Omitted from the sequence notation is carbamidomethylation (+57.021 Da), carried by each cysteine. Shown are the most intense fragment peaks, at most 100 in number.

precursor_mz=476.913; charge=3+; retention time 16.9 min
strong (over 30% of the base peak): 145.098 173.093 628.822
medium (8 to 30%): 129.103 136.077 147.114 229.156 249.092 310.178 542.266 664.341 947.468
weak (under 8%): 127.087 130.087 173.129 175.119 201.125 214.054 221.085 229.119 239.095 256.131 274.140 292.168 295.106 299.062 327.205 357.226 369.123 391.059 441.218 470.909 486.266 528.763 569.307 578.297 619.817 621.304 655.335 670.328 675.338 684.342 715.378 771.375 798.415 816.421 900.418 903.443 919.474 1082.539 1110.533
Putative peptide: TATVRETQTMYK
P(correct): 99%
Alternatives: none in contention
Elemental formula: C60H101N17O21S | Theoretical neutral mass: 1427.7079 Da | Matched intensity: 80% | Protein's organism: Homo sapiens | Measured neutral mass: 1427.717 Da | Residues whose order the peaks leave open: none
Fragment assignments:
y(1)-H2O 129.103
y(1)-NH3 130.087
imm. Y 136.077
a(2) 145.098
y(1) 147.114
b(2) 173.093
int TV-CO 173.129
int TV 201.125
b(3)-H2O 256.131
b(3) 274.140
y(2)-H2O 292.168
y(2) 310.178
int TVR 357.226
y(3) 441.218
precursor-H2O+++ 470.909
y(8)++ 528.763
y(4) 542.266
y(9)++ 578.297
y(10)-H2O++ 619.817
y(10)++ 628.822
y(11)-H2O++ 655.335
y(11)++ 664.341
y(5) 670.328
y(6) 771.375
y(7) 900.418

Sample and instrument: The sample was obtained from Homo sapiens. Digestion was done with trypsin. Fragment ions were generated by HCD.